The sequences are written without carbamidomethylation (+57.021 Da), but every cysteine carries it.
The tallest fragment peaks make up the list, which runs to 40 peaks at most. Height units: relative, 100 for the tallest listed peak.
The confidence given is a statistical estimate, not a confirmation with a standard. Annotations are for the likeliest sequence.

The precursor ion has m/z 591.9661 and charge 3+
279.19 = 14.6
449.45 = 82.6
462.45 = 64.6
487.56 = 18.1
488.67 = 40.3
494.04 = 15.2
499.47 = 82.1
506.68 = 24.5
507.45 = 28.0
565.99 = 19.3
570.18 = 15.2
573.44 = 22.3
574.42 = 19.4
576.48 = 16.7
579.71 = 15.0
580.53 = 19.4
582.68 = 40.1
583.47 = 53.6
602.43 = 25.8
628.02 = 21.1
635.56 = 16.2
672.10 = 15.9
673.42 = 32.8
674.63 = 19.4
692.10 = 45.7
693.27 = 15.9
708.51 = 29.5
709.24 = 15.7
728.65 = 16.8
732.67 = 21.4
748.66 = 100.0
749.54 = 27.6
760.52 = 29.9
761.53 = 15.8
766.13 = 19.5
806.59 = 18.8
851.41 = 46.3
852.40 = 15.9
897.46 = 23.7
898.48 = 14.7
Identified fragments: y4 487.56 | y5 +D 602.43 | y6 +A 673.42 | y7 +S 760.52 | y8 2+ +Y 462.45 | y10 2+ +TD 570.18 | y11 2+ +D 628.02 | y12 2+ +K 692.10 | y13 2+ +I 748.66 | b2 +YD 279.19 | b7 851.41 | y7 isotope 761.53 | b7 isotope 852.40
Assignment: YDIKDTDYSADLVKK
ID confidence: 99%
Chemical formula: C79H124N18O28 | Calculated mass: 1772.8832 Da | Intensity explained: 38% | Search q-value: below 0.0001 | Species: Magallana gigas | Precursor neutral mass: 1772.876 Da | Order taken from the database: Y1-D2, T6-D7, L12-K15

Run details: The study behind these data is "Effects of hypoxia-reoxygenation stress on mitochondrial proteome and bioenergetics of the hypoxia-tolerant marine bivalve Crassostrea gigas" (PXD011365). Species of origin: Magallana gigas. Experimental condition: material: gill mitochondria; extract: phosphoprotein-enriched mitochondrial proteins. Enzymatic digestion was performed using trypsin. Low-resolution MS/MS; allow 0.5 m/z on fragment masses.